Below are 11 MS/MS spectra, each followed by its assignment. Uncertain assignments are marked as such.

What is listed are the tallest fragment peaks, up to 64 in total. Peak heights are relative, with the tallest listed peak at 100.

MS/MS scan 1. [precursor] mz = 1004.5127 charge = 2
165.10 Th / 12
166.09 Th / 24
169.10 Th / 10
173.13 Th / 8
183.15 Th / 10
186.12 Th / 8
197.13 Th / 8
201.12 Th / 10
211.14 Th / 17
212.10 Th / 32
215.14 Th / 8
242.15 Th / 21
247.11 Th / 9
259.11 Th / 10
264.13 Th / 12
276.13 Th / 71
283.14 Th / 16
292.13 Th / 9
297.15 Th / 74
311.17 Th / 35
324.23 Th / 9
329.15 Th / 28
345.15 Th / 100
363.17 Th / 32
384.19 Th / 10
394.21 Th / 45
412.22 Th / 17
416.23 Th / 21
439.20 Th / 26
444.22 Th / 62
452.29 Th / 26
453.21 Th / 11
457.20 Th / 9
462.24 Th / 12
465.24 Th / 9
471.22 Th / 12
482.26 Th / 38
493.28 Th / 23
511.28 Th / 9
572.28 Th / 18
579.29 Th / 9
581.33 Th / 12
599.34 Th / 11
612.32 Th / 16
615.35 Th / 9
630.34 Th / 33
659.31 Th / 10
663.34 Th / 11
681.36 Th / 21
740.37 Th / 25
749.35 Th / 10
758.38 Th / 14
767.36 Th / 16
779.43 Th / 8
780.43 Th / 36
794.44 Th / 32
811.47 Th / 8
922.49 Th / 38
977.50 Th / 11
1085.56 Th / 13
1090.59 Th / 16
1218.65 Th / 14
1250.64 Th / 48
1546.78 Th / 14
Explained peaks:
166.09 → y(1)
329.15 → y(2)
457.20 → y(3)
780.43 → y(6)
1250.64 → y(11)
1546.78 → y(14)
276.13 → b(2)
363.17 → b(3)
462.24 → b(4)
758.38 → b(7)
439.20 → y(3)-H2O
259.11 → b(2)-NH3
345.15 → b(3)-H2O
444.22 → b(4)-H2O
612.32 → b(6)-H2O
740.37 → b(7)-H2O
283.14 → internal-QPG
297.15 → internal-PAQ
324.23 → internal-PLL
384.19 → internal-PGQT
394.21 → internal-PAQP
412.22 → internal-QSVP
452.29 → internal-PLLQ
471.22 → internal-PGQTS
579.29 → internal-PAQPGQ
615.35 → internal-PLLQY
Plausible peptides:
1. FQSVPAQPGQTSPLLQYF (confidence 90%)
Formula: C94H138N22O27 | Theoretical neutral mass: 2007.0102 Da | Precursor error: +0.3 ppm | Share of listed intensity explained: 56%

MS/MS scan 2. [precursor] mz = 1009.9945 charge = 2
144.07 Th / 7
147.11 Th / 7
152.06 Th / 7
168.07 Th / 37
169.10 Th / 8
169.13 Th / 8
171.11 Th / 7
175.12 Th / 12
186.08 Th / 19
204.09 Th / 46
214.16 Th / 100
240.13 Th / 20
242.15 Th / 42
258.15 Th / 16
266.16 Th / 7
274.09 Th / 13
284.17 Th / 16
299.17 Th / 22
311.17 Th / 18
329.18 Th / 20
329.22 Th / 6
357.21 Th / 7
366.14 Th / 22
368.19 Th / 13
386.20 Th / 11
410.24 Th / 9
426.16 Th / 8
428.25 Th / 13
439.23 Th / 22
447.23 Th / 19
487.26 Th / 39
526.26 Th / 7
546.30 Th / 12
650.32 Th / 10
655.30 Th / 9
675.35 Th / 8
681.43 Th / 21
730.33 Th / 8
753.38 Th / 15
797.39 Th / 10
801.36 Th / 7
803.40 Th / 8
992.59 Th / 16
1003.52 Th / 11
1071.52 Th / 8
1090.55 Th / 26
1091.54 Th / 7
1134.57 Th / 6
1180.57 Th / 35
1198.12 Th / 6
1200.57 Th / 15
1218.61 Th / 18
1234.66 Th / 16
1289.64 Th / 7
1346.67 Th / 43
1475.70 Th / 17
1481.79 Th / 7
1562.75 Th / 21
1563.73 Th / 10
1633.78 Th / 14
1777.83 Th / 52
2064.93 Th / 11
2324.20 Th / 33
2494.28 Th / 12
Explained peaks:
147.11 → y(1)
284.17 → y(2)
447.23 → y(3)
546.30 → y(4)
675.35 → y(5)
803.40 → y(6)
1003.52 → y(8)
1090.55 → y(9)
1218.61 → y(10)
1289.64 → y(11)
1346.67 → y(12)
1475.70 → y(13)
1562.75 → y(14)
1633.78 → y(15)
1777.83 → y(17)
242.15 → b(2)
299.17 → b(3)
386.20 → b(4)
730.33 → b(8)
801.36 → b(9)
266.16 → y(2)-H2O
368.19 → b(4)-H2O
439.23 → b(5)-H2O
526.26 → b(6)-H2O
655.30 → b(7)-H2O
214.16 → a(2)
171.11 → internal-IG
240.13 → internal-IGS-H2O
258.15 → internal-IGS
311.17 → internal-SLQ-H2O
329.18 → internal-SLQ
Plausible peptides:
1. [Carbamidomethyl]-AIGSASEGAQSSLQEVYHK (confidence 70%)

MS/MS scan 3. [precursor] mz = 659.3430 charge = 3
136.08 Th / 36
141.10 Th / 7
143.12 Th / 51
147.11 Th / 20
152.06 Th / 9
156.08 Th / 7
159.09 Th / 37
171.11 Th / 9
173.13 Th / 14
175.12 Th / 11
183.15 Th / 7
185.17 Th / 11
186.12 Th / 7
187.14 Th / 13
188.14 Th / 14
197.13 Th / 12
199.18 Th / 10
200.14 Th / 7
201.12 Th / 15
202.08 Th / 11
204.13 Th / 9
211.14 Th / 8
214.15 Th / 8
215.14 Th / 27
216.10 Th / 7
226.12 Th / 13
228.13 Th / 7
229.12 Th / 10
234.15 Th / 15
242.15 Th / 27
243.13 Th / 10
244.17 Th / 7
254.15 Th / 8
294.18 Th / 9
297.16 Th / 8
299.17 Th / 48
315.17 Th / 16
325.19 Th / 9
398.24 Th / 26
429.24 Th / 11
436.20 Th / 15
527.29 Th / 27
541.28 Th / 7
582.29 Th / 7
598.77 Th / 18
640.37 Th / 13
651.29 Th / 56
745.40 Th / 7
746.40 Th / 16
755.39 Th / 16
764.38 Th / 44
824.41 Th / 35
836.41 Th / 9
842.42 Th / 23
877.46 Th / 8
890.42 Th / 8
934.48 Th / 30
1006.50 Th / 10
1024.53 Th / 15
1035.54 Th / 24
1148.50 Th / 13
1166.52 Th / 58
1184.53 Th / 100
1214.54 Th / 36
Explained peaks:
147.11 → y(1)
234.15 → y(2)
436.20 → y(4)
651.29 → y(6)
764.38 → y(7)
877.46 → y(8)
934.48 → y(9)
1035.54 → y(10)
171.11 → b(1)
299.17 → b(2)
398.24 → b(3)
527.29 → b(4)
640.37 → b(5)
755.39 → b(6)
842.42 → b(7)
824.41 → b(7)-H2O
1024.53 → b(9)-H2O
143.12 → a(1)
173.13 → internal-VT-CO
200.14 → internal-QV-CO
201.12 → internal-VT
215.14 → internal-EL-CO
216.10 → internal-SQ
228.13 → internal-QV
229.12 → internal-VE
243.13 → internal-EL
Plausible peptides:
1. [Carbamidomethyl]-LQVELDSVTGLLSQSDSK (confidence 90%)
Formula: C83H142N22O33 | Theoretical neutral mass: 1975.0110 Da | Precursor error: -1.9 ppm | Share of listed intensity explained: 48%

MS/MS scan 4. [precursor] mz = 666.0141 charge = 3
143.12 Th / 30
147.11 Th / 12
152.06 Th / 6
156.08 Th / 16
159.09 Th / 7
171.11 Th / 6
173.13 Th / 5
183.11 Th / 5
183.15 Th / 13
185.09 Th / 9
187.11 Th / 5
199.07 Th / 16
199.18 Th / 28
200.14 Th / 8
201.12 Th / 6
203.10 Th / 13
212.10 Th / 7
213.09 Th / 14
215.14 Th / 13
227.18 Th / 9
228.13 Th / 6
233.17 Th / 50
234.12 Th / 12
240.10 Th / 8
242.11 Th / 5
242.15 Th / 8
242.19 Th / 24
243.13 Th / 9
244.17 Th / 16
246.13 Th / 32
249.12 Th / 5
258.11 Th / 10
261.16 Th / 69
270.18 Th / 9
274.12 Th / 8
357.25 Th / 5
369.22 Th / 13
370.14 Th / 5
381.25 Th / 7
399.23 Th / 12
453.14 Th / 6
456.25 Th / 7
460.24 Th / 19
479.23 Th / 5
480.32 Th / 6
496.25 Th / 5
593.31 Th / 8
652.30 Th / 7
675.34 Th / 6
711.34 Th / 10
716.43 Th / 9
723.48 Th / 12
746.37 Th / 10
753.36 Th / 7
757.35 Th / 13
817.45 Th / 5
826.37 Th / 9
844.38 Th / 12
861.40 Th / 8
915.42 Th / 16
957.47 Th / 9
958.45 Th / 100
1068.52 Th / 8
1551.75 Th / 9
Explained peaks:
147.11 → y(1)
244.17 → y(2)
723.48 → y(7)
456.25 → b(3)
757.35 → b(6)
844.38 → b(7)
915.42 → b(8)
496.25 → b(4)-NH3
826.37 → b(7)-H2O
Plausible peptides:
1. [Carbamidomethyl]-RLEGEDSAQETPIGLVPK (confidence 30%)

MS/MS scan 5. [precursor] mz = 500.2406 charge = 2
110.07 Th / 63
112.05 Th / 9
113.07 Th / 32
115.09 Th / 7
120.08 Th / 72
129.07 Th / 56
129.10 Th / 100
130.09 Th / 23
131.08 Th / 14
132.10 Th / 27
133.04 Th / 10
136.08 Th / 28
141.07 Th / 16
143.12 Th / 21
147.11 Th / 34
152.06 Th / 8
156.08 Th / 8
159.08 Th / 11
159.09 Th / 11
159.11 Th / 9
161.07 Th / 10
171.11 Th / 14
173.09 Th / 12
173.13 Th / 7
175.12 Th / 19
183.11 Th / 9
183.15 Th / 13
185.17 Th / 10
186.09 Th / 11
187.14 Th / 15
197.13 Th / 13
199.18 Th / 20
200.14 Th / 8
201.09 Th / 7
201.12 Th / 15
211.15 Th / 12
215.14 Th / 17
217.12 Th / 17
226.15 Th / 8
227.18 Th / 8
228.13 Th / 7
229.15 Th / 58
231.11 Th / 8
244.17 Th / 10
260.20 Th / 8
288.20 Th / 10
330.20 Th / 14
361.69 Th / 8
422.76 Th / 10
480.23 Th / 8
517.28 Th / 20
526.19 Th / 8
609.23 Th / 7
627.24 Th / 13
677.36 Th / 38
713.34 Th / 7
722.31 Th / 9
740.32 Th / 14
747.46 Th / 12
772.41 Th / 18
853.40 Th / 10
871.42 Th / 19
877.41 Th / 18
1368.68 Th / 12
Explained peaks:
132.10 → y(1)
713.34 → y(6)
871.42 → y(8)
129.07 → b(2)
186.09 → b(3)
227.18 → y(2)-H2O
853.40 → y(8)-H2O
110.07 → immonium H
Plausible peptides:
1. GAGTDDHTLI (confidence 55%)

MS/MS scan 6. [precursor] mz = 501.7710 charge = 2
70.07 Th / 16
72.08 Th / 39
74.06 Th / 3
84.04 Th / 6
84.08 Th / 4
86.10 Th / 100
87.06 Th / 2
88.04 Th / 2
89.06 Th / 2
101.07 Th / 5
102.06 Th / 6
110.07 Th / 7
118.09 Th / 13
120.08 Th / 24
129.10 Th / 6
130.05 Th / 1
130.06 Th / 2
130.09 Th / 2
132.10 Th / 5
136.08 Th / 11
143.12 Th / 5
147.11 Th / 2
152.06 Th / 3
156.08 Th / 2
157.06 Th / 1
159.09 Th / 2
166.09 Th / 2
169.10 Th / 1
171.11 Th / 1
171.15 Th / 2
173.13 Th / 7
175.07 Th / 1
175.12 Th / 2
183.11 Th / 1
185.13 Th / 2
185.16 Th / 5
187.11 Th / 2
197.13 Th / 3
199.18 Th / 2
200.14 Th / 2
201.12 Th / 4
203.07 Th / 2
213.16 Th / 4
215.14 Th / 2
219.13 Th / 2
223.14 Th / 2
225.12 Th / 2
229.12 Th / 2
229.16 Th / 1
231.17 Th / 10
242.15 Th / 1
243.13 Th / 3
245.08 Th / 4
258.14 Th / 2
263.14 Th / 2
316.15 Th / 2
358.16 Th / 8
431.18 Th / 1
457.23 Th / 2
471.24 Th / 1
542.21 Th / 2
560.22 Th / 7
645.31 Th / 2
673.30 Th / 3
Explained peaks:
118.09 → y(1)
231.17 → y(2)
203.07 → b(2)
316.15 → b(3)
431.18 → b(4)
560.22 → b(5)
673.30 → b(6)
213.16 → y(2)-H2O
542.21 → b(5)-H2O
175.07 → a(2)
645.31 → a(6)
201.12 → internal-DI-CO
215.14 → internal-EI-CO
225.12 → internal-EI-H2O
229.12 → internal-DI
243.13 → internal-EI
245.08 → internal-DE
358.16 → internal-IDE
457.23 → internal-DEIV
471.24 → internal-IDEI
72.08 → immonium V
84.04 → immonium E-H2O
86.10 → immonium L/I
88.04 → immonium D
102.06 → immonium E
Plausible peptides:
1. SDIDEIVLV (confidence 90%)
Formula: C44H75N9O17 | Theoretical neutral mass: 1001.5281 Da | Precursor error: -0.6 ppm | Share of listed intensity explained: 61%

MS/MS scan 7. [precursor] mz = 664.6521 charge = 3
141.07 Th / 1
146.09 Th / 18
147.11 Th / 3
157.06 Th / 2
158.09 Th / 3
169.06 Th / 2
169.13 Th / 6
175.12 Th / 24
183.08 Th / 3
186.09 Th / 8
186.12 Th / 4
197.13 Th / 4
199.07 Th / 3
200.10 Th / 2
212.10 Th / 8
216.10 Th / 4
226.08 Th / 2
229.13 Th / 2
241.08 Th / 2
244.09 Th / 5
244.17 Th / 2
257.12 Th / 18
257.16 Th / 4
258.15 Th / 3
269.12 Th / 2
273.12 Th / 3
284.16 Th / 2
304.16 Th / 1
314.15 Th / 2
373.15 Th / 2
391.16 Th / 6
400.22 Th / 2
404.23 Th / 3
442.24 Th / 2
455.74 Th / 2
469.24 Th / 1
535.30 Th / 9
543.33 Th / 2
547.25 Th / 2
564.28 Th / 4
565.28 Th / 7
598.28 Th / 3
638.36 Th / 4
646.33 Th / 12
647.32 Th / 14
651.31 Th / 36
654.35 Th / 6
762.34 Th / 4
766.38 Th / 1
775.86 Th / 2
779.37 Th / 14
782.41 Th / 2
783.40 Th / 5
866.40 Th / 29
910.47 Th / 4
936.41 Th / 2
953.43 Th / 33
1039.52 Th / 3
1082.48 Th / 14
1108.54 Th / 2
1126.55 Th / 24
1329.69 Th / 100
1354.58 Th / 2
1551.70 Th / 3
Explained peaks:
175.12 → y(1)
304.16 → y(2)
564.28 → y(4)
651.31 → y(5)
779.37 → y(6)
866.40 → y(7)
953.43 → y(8)
1082.48 → y(9)
1354.58 → y(12)
775.86 → y(14)++
257.12 → b(2)
314.15 → b(3)
442.24 → b(4)
638.36 → b(6)
782.41 → b(8)
910.47 → b(9)
455.74 → b(9)++
1039.52 → b(10)
1126.55 → b(11)
158.09 → y(1)-NH3
547.25 → y(4)-NH3
762.34 → y(6)-NH3
936.41 → y(8)-NH3
1108.54 → b(11)-H2O
598.28 → b(12)-H2O++
229.13 → a(2)
169.13 → internal-PV-CO
186.09 → internal-QG
186.12 → internal-GK
197.13 → internal-PV
216.10 → internal-SQ
273.12 → internal-SGQ
284.16 → internal-PVS
469.24 → internal-PVSGQ
Plausible peptides:
1. [Carbamidomethyl]-AQGKPVSGQESSQSPYER (confidence 65%)

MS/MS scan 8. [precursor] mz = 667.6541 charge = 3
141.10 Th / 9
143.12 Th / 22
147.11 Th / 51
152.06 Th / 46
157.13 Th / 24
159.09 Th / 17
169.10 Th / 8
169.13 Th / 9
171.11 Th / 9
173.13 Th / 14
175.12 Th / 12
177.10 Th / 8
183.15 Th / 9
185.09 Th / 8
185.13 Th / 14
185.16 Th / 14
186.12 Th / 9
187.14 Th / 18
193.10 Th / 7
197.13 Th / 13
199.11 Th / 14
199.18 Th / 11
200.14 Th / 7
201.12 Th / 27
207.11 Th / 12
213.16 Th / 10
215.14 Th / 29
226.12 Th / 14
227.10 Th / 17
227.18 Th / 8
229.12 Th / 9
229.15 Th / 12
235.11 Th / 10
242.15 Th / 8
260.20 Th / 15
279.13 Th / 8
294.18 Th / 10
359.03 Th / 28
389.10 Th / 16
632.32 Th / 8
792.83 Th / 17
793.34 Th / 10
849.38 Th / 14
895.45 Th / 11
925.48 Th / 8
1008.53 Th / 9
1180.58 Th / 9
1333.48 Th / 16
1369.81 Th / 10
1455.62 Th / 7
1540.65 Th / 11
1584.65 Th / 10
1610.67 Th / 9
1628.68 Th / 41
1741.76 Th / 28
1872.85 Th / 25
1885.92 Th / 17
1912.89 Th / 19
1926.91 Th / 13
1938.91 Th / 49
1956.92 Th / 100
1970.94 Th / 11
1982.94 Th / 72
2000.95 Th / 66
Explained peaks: no assignments
Plausible peptides: unassigned

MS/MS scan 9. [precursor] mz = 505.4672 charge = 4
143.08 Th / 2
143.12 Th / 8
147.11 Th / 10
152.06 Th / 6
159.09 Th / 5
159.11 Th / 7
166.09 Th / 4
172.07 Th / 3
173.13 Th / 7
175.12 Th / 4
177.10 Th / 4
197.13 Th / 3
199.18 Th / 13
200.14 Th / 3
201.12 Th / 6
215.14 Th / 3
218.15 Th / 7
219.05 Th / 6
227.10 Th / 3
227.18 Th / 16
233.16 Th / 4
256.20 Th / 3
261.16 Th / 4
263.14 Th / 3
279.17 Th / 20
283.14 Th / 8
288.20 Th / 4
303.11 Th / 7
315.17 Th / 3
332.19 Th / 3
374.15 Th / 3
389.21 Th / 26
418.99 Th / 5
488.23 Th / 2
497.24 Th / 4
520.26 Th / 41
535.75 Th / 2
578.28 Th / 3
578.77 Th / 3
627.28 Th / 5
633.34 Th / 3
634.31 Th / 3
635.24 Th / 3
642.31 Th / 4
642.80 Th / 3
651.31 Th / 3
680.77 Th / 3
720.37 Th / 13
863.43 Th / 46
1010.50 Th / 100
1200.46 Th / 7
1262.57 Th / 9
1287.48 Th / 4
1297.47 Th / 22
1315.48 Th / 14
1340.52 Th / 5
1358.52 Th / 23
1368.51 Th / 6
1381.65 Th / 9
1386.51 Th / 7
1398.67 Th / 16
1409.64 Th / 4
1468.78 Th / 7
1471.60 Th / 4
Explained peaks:
147.11 → y(1)
218.15 → y(2)
332.19 → y(3)
389.21 → y(4)
520.26 → y(5)
633.34 → y(6)
1315.48 → b(12)
1386.51 → b(13)
200.14 → y(2)-H2O
201.12 → y(2)-NH3
315.17 → y(3)-NH3
1297.47 → b(12)-H2O
1368.51 → b(13)-H2O
283.14 → a(2)
1287.48 → a(12)
1358.52 → a(13)
303.11 → internal-MGN
374.15 → internal-MGNA
Plausible peptides:
1. YFDSFGDLSSASAIMGNAK and a calcium ion in place of two protons (+37.947 Da), position not fixed by the fragments (confidence 40%)

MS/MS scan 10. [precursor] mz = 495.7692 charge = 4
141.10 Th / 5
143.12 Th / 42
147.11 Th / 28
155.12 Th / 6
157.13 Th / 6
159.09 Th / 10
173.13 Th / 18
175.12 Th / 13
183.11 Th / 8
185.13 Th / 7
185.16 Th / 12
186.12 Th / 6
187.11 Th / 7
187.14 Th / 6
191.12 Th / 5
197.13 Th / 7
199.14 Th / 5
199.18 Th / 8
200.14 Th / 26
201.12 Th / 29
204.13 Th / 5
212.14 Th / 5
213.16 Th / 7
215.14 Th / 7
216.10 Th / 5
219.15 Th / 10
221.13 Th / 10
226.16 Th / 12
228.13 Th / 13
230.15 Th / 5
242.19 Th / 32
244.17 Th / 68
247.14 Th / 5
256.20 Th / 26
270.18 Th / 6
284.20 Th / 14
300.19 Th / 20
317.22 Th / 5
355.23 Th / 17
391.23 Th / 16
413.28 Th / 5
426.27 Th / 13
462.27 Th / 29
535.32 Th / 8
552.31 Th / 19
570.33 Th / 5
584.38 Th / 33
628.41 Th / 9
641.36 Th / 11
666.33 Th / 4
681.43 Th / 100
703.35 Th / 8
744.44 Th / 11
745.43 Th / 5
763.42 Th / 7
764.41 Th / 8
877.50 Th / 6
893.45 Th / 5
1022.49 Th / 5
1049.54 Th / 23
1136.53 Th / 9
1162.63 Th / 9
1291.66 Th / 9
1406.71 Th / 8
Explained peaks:
147.11 → y(1)
244.17 → y(2)
391.23 → y(3)
462.27 → y(4)
270.18 → b(2)
1049.54 → b(9)
1162.63 → b(10)
1291.66 → b(11)
703.35 → b(12)++
226.16 → y(2)-H2O
242.19 → a(2)
Plausible peptides:
1. [Carbamidomethyl]-VIDKDGIHNLENIAFPK (confidence 55%)
2. VIDKDGIH[Carbamidomethyl]NLENIAFPK (confidence 5%)

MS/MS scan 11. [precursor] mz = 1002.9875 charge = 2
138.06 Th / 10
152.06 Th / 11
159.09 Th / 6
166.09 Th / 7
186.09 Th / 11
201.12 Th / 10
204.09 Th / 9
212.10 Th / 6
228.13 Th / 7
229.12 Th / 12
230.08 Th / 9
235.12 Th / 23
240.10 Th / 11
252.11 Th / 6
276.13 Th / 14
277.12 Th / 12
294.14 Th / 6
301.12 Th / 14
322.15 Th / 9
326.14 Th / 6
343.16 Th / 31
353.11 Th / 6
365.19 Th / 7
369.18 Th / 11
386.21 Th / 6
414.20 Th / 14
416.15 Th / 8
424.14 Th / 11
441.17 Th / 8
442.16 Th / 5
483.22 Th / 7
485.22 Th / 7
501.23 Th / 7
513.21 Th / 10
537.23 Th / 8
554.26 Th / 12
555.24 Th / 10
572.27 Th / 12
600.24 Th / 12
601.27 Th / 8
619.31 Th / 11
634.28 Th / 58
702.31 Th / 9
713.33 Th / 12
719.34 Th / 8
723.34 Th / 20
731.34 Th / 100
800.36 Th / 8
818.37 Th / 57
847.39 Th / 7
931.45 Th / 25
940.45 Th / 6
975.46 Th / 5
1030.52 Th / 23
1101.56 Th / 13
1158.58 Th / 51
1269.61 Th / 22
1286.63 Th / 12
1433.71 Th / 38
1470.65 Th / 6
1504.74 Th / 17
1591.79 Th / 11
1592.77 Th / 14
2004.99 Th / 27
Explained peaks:
634.28 → y(5)
731.34 → y(6)
818.37 → y(7)
931.45 → y(8)
1030.52 → y(9)
1101.56 → y(10)
1158.58 → y(11)
1286.63 → y(12)
1433.71 → y(13)
1504.74 → y(14)
1591.79 → y(15)
229.12 → b(2)
343.16 → b(3)
414.20 → b(4)
501.23 → b(5)
572.27 → b(6)
719.34 → b(7)
847.39 → b(8)
975.46 → b(10)
713.33 → y(6)-H2O
800.36 → y(7)-H2O
1269.61 → y(12)-NH3
483.22 → b(5)-H2O
554.26 → b(6)-H2O
555.24 → b(6)-NH3
702.31 → b(7)-NH3
201.12 → a(2)
386.21 → a(4)
186.09 → internal-NA
228.13 → internal-GAV
230.08 → internal-DN
235.12 → internal-PH
276.13 → internal-FQ
322.15 → internal-SPH
485.22 → internal-SPHY
513.21 → internal-PHYD
600.24 → internal-PHYDS
Plausible peptides:
1. LDNASAFQGAVISPHYDSL (confidence 99%)
Formula: C89H133N23O30 | Theoretical neutral mass: 2003.9589 Da | Precursor error: +0.8 ppm | Share of listed intensity explained: 73%

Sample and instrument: The sample is from Mus musculus. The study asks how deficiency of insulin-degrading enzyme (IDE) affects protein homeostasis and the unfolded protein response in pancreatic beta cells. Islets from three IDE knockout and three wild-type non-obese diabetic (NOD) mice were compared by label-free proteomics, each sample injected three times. Digestion: trypsin. Tandem mass spectra were obtained on timsTOF. The peak lists were processed by MaxQuant, which moves fragments of known charge to their 1+ m/z.